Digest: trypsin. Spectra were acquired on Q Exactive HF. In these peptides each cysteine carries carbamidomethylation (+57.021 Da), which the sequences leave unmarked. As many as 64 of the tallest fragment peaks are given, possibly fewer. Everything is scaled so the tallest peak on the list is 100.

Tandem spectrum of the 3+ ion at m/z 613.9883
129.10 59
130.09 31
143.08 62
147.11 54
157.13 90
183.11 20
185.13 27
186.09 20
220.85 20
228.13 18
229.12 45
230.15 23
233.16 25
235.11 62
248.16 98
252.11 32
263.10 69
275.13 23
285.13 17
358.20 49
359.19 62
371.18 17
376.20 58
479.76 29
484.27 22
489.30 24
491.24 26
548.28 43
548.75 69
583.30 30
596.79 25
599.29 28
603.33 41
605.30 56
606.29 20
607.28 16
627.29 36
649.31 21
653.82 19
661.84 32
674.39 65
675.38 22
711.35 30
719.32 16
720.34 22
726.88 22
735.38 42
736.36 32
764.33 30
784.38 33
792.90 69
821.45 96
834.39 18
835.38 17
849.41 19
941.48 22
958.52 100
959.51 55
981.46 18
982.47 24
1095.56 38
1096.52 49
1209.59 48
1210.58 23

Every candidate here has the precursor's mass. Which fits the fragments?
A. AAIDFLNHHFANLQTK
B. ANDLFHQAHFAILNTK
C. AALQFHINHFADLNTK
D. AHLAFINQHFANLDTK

A, peptide AAIDFLNHHFANLQTK. Matched b and y ions stand at 16 for A, 3 for B, 4 for C and 2 for D.

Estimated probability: 0.99
Assignments:
129.10 → y1-H2O
130.09 → y1-NH3
143.08 → b2
147.11 → y1
157.13 → internal AI-CO
185.13 → internal AI
186.09 → internal AN
228.13 → internal LN
229.12 → internal ID
230.15 → y2-H2O
248.16 → y2
252.11 → internal NH
263.10 → internal DF
275.13 → internal HH
285.13 → internal HF
358.20 → y3-H2O
359.19 → y3-NH3
479.76 → y8^2
489.30 → y4
548.28 → y9^2
596.79 → y10-NH3^2
603.33 → y5
605.30 → y10^2
661.84 → y11^2
674.39 → y6
726.88 → y12-NH3^2
735.38 → y12^2
784.38 → y13-NH3^2
792.90 → y13^2
821.45 → y7
941.48 → y8-NH3
958.52 → y8
1095.56 → y9
1209.59 → y10